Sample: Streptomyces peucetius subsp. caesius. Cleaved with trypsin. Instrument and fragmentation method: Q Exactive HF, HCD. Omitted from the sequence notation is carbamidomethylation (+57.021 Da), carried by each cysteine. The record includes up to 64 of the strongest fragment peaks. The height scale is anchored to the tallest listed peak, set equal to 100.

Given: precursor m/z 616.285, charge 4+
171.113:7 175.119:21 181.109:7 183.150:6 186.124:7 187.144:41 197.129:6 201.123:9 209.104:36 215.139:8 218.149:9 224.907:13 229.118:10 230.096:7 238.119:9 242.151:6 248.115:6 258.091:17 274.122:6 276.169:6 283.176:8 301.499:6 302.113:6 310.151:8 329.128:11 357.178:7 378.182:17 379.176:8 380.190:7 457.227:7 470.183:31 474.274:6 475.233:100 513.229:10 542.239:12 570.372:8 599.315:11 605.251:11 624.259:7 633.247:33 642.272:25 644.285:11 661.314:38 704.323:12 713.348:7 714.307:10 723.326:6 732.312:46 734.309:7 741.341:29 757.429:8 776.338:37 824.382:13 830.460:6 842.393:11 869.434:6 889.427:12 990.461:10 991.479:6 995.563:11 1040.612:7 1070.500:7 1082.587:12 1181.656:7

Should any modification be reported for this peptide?
No, there is none to report.

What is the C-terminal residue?
K, that is, lysine.

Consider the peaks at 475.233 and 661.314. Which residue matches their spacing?
The gap is 186.081, which matches tryptophan (W), residue mass 186.079.

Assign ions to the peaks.
218.149 [y2 +AK] | 378.182 [y3 +C] | 475.233 [y4 +P] | 238.119 [y4++] | 661.314 [y5 +W] | 776.338 [y6 +D] | 889.427 [y7 +I] | 990.461 [y8 +T] | 209.104 [b2 +HA] | 310.151 [b3 +T] | 470.183 [b4 +C] | 633.247 [b5 +Y] | 732.312 [b6 +V] | 201.123 [y2-NH3] | 457.227 [y4-H2O] | 644.285 [y5-NH3] | 714.307 [b6-H2O] | 181.109 [a2] | 605.251 [a5] | 704.323 [a6] | 186.124 [int GK] | 187.144 [int TI-CO] | 197.129 [int VP] | 215.139 [int TI] | 229.118 [int EV] | 230.096 [int PC-CO] | 258.091 [int PC] | 283.176 [int PGK] | 302.113 [int DW] | 329.128 [int PCA] | 513.229 [int PGKDD] | 642.272 [int PGKDDE]

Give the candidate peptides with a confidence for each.
1. HATCYVPGKDDEVTIDWPCAK - confident

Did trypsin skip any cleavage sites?
Cleavage did not occur after K9; the total is 1.

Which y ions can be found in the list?
y2, y3, y4, y5, y6, y7 and y8.

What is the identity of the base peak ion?
The signal at m/z 475.233 corresponds to y4, namely the last 4 residues (PCAK), charge 1+.